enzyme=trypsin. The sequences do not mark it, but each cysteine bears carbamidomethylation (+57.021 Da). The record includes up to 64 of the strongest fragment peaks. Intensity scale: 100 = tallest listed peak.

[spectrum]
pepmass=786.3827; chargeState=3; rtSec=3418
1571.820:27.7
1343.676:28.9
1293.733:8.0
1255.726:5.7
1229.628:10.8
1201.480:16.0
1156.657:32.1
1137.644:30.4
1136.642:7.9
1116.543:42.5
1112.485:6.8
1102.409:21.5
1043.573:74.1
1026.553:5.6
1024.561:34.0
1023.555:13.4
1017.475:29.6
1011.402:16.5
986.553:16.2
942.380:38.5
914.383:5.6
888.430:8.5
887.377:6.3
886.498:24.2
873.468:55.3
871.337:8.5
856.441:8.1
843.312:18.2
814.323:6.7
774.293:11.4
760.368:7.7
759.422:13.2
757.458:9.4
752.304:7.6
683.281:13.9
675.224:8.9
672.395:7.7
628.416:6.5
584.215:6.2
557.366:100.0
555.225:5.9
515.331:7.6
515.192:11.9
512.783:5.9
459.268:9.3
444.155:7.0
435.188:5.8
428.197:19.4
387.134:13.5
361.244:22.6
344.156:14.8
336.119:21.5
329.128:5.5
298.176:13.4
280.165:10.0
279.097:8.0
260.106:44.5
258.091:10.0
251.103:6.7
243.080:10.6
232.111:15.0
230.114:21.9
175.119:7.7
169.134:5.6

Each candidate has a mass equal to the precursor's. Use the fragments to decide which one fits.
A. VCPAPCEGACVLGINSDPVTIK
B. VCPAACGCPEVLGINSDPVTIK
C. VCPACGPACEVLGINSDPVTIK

A fits best. b and y ions matched in the spectrum: 16 for A, 13 for B and 13 for C.

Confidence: very high, 99%
Labelled peaks:
ion	m/z
y5	557.366
y10	1043.573
y8	873.468
b2	260.106
b9	942.380
y11	1156.657
y3	361.244
b10	1102.409
b4	428.197
y9	986.553
b11	1201.480
a2	232.111
PCE internal	387.134
PVT internal	298.176
y7	759.422
PCEGA internal	515.192
CP internal	258.091
PVT-18 internal	280.165
PCEGAC internal	675.224
b8	871.337
y8-17	856.441
y6	672.395
PCEG internal	444.155
b7	814.323
PAPCE internal	555.225
y12	1255.726
a9	914.383
y10-17	1026.553
CPA internal	329.128
Further peaks fit a co-eluting peptide: TQNIVEQWDNLGR (2+, m/z 786.89): y1 175.119, b2 230.114, b3 344.156, y4 459.268, y7 888.430, y8 1017.475, y9 1116.543, y10 1229.628, y11 1343.676